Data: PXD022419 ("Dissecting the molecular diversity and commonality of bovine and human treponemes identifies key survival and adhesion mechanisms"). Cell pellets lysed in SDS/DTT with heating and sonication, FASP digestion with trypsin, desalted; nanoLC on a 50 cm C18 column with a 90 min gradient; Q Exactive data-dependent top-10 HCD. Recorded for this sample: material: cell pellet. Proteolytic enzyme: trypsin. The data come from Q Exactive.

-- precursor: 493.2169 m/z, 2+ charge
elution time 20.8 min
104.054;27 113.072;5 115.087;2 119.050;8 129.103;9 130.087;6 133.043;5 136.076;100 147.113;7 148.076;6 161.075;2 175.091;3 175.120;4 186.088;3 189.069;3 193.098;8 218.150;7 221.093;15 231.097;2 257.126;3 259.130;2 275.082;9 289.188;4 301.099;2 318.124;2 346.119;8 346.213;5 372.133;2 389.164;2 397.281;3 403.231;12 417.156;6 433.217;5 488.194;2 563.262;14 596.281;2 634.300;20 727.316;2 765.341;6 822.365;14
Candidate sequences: {"YGMAC[+57.0215]GGAAK": "confident"}
Mass error: +3.6 ppm | Observed mass: 984.419 Da | Residues the ladder does not order: none
Interpreted peaks: 104.054 (Imm-M); 129.103 (y1-H2O); 130.087 (y1-NH3); 133.043 (Imm-C(cam)); 136.076 (Imm-Y); 147.113 (y1); 161.075 (GM-CO internal); 186.088 (GGA internal); 189.069 (GM internal); 193.098 (a2); 218.150 (y2); 221.093 (b2); 257.126 (GGAA internal); 275.082 (C[+57.0215]GG internal); 289.188 (y3); 346.119 (AC[+57.0215]GG internal); 346.213 (y4); 403.231 (y5); 563.262 (y6); 634.300 (y7); 765.341 (y8); 822.365 (y9)